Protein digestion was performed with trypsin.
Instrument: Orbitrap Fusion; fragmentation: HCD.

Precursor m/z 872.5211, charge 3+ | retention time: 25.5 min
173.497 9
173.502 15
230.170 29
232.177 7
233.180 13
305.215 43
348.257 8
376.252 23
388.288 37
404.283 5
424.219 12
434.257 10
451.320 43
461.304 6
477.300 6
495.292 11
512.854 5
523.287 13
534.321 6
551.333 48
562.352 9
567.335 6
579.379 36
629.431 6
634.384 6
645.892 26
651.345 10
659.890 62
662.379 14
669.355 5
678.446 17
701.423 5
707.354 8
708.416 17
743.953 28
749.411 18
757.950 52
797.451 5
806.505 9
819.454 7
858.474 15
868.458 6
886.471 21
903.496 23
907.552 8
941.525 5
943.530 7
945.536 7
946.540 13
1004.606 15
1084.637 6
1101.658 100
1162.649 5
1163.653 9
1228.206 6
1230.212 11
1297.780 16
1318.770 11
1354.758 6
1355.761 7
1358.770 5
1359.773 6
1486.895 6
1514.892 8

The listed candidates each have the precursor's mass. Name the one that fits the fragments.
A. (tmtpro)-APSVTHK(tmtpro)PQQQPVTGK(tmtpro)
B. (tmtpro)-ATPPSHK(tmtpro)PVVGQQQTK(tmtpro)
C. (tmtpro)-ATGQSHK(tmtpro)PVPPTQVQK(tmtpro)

Select C ((tmtpro)-ATGQSHK(tmtpro)PVPPTQVQK(tmtpro)).

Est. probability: 99%
Peaks accounted for:
- 1101.658: y7+
- 659.890: b7++
- 757.950: b9++
- 551.333: y7++
- 451.320: y1+
- 305.215: tag ion
- 579.379: y2+
- 376.252: b1+
- 886.471: b6+
- 749.411: b5+
- 678.446: y3+
- 708.416: b8++
- 1297.780: y9+
- 858.474: a6+
- 1004.606: y6+
- 662.379: b4+
- 523.287: internal PPTQV
- 424.219: internal PPTQ
- 1318.770: b7+
- 651.345: internal PPTQVQ
- 562.352: y2-NH3+
- 806.505: y4+
- 348.257: a1+
- 907.552: y5+
- 1514.892: b9+
- 1084.637: y7-NH3+
- 629.431: internal K(tmtpro)PV
- 1486.895: a9+
- 634.384: a4+
- 534.321: b3+
- 868.458: b6-H2O+
- 477.300: b2+